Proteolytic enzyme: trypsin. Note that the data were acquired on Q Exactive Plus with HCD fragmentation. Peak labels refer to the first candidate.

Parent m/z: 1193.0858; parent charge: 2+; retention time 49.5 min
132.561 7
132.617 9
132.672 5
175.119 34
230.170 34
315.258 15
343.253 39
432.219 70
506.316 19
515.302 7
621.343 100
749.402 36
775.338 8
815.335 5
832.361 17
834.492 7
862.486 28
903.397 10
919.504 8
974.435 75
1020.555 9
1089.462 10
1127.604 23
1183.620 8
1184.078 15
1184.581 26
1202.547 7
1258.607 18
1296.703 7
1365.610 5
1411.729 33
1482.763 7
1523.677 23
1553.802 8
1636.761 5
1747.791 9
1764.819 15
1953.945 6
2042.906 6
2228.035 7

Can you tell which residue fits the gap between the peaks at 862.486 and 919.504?
The gap is 57.018, which matches glycine (G), residue mass 57.021.

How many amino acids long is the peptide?
Its length is 19 residues.

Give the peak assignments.
175.119 y1 +R; 432.219 y3 +QE; 775.338 y6 +PMD; 832.361 y7 +G; 903.397 y8 +A; 974.435 y9 +A; 1089.462 y10 +D; 1202.547 y11 +L; 1365.610 y12 +Y; 1523.677 y14 +GT; 1636.761 y15 +I; 1764.819 y16 +Q; 2042.906 y18 +YD; 343.253 b1 +(+229.16)-L; 506.316 b2 +Y; 621.343 b3 +D; 749.402 b4 +Q; 862.486 b5 +I; 919.504 b6 +G; 1020.555 b7 +T; 1183.620 b8 +Y; 1296.703 b9 +L; 1411.729 b10 +D; 1482.763 b11 +A; 1553.802 b12 +A; 1953.945 b16; 815.335 y7-NH3; 1747.791 y16-NH3; 315.258 a1; 834.492 a5; 1184.078 parent-H2O 2+; 230.170 tag ion; 1184.581 parent-H2O 2+ iso1

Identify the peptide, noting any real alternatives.
(+229.16)-LYDQIGTYLDAAGPMDQER
Match confidence: confident, 99%
Could also be: none in contention

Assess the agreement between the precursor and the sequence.
The calculated m/z is 1193.0833, so the error is +2.1 ppm.

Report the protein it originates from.
MEMO1 family protein DQK91_09800 (amrB, A0A6P1ZI51), residues 19 to 37.